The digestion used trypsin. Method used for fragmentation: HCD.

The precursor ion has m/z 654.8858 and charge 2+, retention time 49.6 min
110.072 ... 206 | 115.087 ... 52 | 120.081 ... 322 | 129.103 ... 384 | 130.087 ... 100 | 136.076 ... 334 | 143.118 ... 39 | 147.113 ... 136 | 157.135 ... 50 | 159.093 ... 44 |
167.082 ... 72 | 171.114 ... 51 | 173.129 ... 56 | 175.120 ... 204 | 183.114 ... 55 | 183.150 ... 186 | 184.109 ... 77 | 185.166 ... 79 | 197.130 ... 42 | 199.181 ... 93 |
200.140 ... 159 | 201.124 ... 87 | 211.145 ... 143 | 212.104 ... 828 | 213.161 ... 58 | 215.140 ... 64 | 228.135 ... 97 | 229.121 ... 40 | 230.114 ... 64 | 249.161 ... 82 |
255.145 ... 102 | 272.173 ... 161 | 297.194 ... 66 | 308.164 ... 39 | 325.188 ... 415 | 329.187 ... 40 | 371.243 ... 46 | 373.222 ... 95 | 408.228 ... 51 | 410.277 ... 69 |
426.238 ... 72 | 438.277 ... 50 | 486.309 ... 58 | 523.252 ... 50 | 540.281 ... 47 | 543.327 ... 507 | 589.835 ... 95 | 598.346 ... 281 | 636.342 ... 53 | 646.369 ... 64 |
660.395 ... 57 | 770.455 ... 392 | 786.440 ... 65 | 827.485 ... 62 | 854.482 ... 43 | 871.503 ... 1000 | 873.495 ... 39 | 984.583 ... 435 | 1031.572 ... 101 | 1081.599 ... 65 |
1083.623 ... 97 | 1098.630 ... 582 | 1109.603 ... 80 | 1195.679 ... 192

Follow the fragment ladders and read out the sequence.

Taking the precursor at m/z 654.8858 with its charge of 2+, we get a neutral mass of 1307.757 Da.

y ladder, starting at 19.018 for water plus a proton, read from the C-terminus:
y1 175.120: +156.102 = R
y2 272.173: +97.053 = P
y3 373.222: +101.049 = T
y4 486.309: +113.087 = L/I
y5 543.327: +57.018 = G
y7 770.455: +227.128 = a gap that may be A + R, or L/I + N, or Q + V (this step gives no order)
y8 871.503: +101.048 = T
y9 984.583: +113.080 = L/I
y10 1098.630: +114.047 = N
y11 1195.679: +97.049 = P
The gap from the last y ion to the whole peptide (MH+) is 113.09, which corresponds to L/I

For the b series, read from the N-terminus and start from a proton (1.007):
b2 211.145: +210.138 = a gap that may be L/I + P (this step gives no order)
b3 325.188: +114.043 = N
b4 438.277: +113.089 = L/I

The steps fix LPNLT[227.128 Da]GLTPR, where a mass stands for residues that they leave open. L stands for leucine or isoleucine, which have the same mass.

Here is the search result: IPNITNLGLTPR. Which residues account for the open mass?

227.128 Da is NL, whose residues add up to 227.127.
The whole peptide comes to 1307.756 Da, against 1307.757 measured.

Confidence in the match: confident, 99%
Interpreted peaks:
* 143.118 = LG-CO internal
* 171.114 = LG internal
* 175.120 = y1+
* 183.150 = a2+
* 184.109 = PN-CO internal
* 197.130 = IT-H2O internal
* 200.140 = NI-CO internal
* 211.145 = b2+
* 212.104 = PN internal
* 215.140 = IT internal
* 228.135 = NI internal
* 255.145 = y2-NH3+
* 272.173 = y2+
* 297.194 = a3+
* 308.164 = b3-NH3+
* 325.188 = b3+
* 373.222 = y3+
* 410.277 = a4+
* 426.238 = PNIT internal
* 438.277 = b4+
* 486.309 = y4+
* 540.281 = PNITN internal
* 543.327 = y5+
* 589.835 = y11-NH3++
* 598.346 = y11++
* 636.342 = b6-NH3+
* 646.369 = p-NH3++
* 770.455 = y7+
* 854.482 = y8-NH3+
* 871.503 = y8+
* 984.583 = y9+
* 1081.599 = y10-NH3+
* 1098.630 = y10+
* 1195.679 = y11+